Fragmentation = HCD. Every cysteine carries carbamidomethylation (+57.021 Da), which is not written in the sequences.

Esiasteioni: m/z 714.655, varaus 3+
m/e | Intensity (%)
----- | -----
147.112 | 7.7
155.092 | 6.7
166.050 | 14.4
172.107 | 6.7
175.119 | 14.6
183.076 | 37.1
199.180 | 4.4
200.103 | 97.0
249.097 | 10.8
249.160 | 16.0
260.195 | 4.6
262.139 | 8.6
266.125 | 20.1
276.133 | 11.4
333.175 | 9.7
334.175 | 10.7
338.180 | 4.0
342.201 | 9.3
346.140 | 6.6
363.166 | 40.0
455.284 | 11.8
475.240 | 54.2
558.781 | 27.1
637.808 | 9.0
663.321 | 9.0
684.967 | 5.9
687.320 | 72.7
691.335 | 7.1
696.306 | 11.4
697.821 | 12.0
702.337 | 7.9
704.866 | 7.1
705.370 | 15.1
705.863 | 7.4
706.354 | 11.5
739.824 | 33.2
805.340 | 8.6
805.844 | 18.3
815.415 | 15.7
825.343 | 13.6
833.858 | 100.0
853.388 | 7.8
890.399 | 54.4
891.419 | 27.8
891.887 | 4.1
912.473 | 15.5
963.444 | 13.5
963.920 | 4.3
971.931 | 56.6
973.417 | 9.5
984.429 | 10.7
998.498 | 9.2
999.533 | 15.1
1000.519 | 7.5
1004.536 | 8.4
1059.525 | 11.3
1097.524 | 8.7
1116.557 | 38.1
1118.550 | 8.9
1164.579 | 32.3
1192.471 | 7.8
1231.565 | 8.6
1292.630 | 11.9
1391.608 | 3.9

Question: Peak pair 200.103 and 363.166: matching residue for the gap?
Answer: gap=163.063; residue=tyrosine (Y); residue mass=163.063

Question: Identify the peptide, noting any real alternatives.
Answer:
1. AQYLGMSCDGPFKPDHYR 0.99

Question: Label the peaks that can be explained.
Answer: 175.119 (y1) | 338.180 (y2) | 475.240 (y3) | 687.320 (y5) | 815.415 (y6) | 1059.525 (y8) | 1116.557 (y9) | 558.781 (y9^2+) | 1391.608 (y11) | 696.306 (y11^2+) | 739.824 (y12^2+) | 805.340 (y13^2+) | 833.858 (y14^2+) | 890.399 (y15^2+) | 971.931 (y16^2+) | 200.103 (b2) | 363.166 (b3) | 984.429 (b17^2+) | 183.076 (b2-NH3) | 346.140 (b3-NH3) | 172.107 (a2) | 334.175 (YLG internal)

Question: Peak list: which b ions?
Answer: b2, b3 and b17.

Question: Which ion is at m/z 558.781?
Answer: Peak m/z 558.781 -> y9^2+: the last 9 residues (GPFKPDHYR), charge 2+.